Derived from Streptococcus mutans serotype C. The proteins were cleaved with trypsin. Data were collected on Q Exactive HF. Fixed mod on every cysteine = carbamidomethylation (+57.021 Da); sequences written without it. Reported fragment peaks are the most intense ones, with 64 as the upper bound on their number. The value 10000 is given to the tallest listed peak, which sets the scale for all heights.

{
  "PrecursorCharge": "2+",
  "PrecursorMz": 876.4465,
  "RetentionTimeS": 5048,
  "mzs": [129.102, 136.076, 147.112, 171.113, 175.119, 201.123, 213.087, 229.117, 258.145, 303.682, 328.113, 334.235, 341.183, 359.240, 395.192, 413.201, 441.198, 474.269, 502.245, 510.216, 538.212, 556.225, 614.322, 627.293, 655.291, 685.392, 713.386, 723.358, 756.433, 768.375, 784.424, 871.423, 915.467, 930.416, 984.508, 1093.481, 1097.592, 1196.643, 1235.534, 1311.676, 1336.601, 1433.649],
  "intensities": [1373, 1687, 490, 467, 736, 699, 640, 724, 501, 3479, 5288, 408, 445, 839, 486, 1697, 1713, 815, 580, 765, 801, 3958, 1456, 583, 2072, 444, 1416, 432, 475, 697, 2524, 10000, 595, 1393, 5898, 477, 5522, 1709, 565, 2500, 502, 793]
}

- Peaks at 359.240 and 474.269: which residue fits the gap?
  gap=115.029; residue=aspartate (D); residue mass=115.027

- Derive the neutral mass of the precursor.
  With 1.00728 as the proton mass, (m/z − 1.00728) × 2 = 1750.878 Da.

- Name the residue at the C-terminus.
  Arginine, symbol R.

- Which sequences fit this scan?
  PDDIDVIIPANDDAIR [99%]

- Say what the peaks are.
  175.119 (y1); 201.123 (DI-CO internal); 213.087 (b2); 229.117 (DI internal); 328.113 (b3); 359.240 (y3); 413.201 (a4); 441.198 (b4); 474.269 (y4); 538.212 (b5-H2O); 556.225 (b5); 627.293 (a6); 655.291 (b6); 768.375 (b7); 871.423 (y8); 984.508 (y9); 1097.592 (y10); 1311.676 (y12)

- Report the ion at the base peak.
  m/z: 871.423 | Ion: y8 | Description: the last 8 residues (PANDDAIR), charge 1+

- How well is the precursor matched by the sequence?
  +2.7 ppm, based on a calculated m/z of 876.4441.

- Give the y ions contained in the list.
  y1, y3, y4, y8, y9, y10 and y12.